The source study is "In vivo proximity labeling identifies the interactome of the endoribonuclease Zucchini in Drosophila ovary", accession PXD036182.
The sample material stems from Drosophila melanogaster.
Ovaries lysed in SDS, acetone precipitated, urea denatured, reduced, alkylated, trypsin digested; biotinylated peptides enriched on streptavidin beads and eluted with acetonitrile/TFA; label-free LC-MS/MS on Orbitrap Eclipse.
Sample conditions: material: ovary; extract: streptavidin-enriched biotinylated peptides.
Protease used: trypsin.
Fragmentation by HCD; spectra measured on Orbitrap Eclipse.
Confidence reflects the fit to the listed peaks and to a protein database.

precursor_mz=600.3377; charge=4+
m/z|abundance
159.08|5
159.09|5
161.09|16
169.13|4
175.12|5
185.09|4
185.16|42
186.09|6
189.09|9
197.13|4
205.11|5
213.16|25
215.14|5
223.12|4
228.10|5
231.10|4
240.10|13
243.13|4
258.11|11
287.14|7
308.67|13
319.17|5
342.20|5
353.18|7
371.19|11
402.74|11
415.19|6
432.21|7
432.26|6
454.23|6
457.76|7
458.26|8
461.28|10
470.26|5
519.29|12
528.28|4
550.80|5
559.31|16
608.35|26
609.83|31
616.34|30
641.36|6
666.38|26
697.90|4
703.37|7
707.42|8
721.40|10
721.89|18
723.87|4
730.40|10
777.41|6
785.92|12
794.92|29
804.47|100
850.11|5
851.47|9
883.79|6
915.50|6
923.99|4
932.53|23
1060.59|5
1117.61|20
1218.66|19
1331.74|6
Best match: VAKDVQVQVAKIDVTTSPSLSGR [90%]
Modified residues: none | Share of listed intensity explained: 13% | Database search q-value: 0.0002 | Organism: Drosophila melanogaster | Precursor neutral mass: 2397.322 Da | Residues whose order the peaks leave open: V1-Q6, V7-D13, V14-T16, S21-G22
Annotated peaks: 175.12 is y1 | 308.67 is y6(2+) | 319.17 is y3 | 432.26 is y4 | 519.29 is y5 | 616.34 is y6 | 641.36 is b6 | 697.90 is b13(2+) | 703.37 is y7 | 851.47 is b8-17
Another precursor seems to contribute: VLEQLTGQQPVFSKAR [z=3] - 213.16 is b2 | 342.20 is b3 | 461.28 is y4 | 470.26 is b4 | 608.35 is y5 | 707.42 is y6 | 804.47 is y7 | 932.53 is y8 | 1060.59 is y9 | 1117.61 is y10 | 1218.66 is y11 | 1331.74 is y12